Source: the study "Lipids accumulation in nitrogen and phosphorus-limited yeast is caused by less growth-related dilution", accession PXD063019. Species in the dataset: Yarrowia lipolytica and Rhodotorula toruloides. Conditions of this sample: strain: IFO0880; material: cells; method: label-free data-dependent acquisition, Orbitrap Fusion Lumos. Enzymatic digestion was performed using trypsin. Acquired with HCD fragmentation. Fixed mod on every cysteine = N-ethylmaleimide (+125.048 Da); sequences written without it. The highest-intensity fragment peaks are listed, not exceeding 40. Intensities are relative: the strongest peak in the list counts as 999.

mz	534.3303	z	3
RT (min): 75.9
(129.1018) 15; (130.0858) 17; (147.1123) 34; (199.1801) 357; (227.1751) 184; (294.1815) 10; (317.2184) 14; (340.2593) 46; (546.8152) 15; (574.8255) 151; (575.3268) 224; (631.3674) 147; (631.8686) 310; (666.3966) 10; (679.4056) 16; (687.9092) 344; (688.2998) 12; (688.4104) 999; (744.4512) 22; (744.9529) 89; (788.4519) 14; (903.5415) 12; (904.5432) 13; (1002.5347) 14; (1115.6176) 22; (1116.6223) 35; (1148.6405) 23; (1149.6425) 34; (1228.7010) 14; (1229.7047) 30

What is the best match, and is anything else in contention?
LILLGSTPRSVFGIK
Probability correct: 0.99
Alternatives: none

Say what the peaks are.
ion	m/z
a2	199.1801
y13(2+)	687.9092
b2	227.1751
y11(2+)	574.8255
y12(2+)	631.3674
b3	340.2593
y1	147.1123
y11	1148.6405
y14(2+)	744.4512
y1-NH3	130.0858
y1-H2O	129.1018
y3	317.2184
y8 13C	904.5432
y8	903.5415

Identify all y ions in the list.
y1, y3, y8, y11, y12, y13 and y14.

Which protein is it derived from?
FGENESH: predicted gene_3.244 protein (FGENESH: predicted gene_3.244, A0A0K3CBC3, Rhodotorula toruloides), residues 588 to 602 (shared; other genes: 3).

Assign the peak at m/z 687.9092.
m/z 687.9092, ion y13(2+), the last 13 residues (LLGSTPRSVFGIK), charge 2+.

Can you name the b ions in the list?
b2 and b3.